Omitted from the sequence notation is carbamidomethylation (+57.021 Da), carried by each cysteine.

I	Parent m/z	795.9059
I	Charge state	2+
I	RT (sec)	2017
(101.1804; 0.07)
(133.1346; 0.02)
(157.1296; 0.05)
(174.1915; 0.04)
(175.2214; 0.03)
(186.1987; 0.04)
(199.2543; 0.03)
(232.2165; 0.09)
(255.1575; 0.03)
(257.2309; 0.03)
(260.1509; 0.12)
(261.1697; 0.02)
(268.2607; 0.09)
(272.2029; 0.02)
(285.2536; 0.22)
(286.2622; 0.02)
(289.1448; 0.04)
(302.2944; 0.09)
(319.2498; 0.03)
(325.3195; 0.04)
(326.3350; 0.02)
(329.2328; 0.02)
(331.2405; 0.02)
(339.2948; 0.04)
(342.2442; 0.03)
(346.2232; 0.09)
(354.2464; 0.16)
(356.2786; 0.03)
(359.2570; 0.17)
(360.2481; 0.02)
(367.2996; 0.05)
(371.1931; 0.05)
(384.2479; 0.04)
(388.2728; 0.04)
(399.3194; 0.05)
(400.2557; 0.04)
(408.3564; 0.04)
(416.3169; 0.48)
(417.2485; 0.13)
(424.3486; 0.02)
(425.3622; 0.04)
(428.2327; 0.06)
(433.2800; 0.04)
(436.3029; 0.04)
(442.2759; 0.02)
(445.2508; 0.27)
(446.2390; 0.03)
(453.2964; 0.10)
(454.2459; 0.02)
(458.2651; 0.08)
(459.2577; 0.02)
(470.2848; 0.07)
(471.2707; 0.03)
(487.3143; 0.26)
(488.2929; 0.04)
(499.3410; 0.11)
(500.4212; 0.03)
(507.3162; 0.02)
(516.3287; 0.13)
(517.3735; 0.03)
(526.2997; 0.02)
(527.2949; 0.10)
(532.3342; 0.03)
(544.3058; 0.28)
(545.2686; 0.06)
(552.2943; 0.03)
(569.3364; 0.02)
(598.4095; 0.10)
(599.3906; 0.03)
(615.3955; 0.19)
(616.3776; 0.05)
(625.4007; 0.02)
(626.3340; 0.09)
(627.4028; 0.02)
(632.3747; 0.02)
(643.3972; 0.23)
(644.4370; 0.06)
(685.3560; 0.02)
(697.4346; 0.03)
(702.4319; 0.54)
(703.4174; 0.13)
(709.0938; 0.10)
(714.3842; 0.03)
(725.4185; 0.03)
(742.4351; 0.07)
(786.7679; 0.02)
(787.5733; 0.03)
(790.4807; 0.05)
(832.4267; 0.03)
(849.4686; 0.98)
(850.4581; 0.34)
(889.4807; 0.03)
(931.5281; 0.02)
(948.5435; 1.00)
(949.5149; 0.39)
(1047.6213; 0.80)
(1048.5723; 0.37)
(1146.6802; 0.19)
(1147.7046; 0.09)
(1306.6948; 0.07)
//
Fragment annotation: -
Proposed peptides:
* VGQCVVVFSQAPSGR (possible)

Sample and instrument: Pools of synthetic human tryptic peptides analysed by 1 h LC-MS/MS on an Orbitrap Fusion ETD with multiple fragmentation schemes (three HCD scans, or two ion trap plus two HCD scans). Experimental condition: run type: standard. Fragmentation was carried out by HCD. The peptides are synthetic standards.